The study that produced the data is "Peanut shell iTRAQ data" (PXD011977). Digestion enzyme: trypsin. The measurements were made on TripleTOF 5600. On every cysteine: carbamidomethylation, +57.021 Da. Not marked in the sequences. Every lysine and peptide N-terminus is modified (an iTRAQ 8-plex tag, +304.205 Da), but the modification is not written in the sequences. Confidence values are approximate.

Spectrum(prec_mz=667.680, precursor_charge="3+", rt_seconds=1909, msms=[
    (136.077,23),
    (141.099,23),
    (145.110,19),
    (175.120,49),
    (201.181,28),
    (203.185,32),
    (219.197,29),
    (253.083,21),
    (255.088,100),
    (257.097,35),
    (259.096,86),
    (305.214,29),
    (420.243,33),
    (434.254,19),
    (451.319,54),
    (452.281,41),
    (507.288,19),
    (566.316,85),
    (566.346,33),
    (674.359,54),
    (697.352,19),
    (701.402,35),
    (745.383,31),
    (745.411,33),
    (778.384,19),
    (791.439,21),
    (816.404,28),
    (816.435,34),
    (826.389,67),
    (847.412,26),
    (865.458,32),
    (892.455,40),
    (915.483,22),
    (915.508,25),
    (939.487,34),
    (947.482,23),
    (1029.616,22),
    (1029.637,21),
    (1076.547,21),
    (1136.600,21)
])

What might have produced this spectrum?
FNPDSPFFASGNLQR (99%)

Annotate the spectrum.
175.120  y1+
305.214  cleaved tag
452.281  b1+
566.316  b2+
674.359  y6+
745.383  y7+
847.412  b5-H2O+
892.455  y8+
1136.600  y10+